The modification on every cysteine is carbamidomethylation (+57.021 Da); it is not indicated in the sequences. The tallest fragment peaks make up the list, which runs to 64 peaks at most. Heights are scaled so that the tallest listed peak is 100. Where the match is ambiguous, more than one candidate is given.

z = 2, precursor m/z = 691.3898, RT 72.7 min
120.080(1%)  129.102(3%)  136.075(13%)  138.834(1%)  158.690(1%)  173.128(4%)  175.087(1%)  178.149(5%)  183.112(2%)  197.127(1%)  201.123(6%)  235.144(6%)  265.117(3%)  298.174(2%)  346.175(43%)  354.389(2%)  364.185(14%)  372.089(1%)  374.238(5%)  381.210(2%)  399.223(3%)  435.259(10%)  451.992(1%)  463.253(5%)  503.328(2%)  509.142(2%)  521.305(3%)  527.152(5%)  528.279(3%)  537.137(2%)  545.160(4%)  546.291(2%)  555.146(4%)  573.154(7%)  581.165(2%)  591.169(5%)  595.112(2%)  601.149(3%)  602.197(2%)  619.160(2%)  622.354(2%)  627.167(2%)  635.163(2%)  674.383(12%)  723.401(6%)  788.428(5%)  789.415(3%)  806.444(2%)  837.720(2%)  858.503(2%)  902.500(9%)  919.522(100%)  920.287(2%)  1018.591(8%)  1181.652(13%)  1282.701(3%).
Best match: VTYVPVTTFKNL
Confidence: 99%
Precursor mass error: -0.2 ppm; Explained intensity: 75%; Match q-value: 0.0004; Organism: Homo sapiens; Precursor neutral mass: 1380.765 Da; Order not shown by the fragments: P5-V6, K10-L12
Peak assignments:
imm. F	120.08
imm. Y	136.08
a2	173.13
b2-H2O	183.11
internal VP	197.13
b2	201.12
internal TY	265.12
internal PVT	298.17
b3-H2O	346.18
b3	364.19
y3	374.24
internal PVTT	399.22
a4	435.26
b4	463.25
y4	521.31
internal PVTTF	546.29
y5	622.35
internal PVTTFK	674.38
y6	723.40
y8-NH3	902.50
y8	919.52
y9	1018.59
y10	1181.65
y11	1282.70

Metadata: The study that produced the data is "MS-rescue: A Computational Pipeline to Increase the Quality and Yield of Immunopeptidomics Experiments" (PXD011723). Species of origin: Homo sapiens. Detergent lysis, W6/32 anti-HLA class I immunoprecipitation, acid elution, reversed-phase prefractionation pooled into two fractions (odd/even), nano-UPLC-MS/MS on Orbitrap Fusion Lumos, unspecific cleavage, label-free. Enzyme field: none; sample not digested. Instrument for these spectra: Orbitrap Fusion Lumos.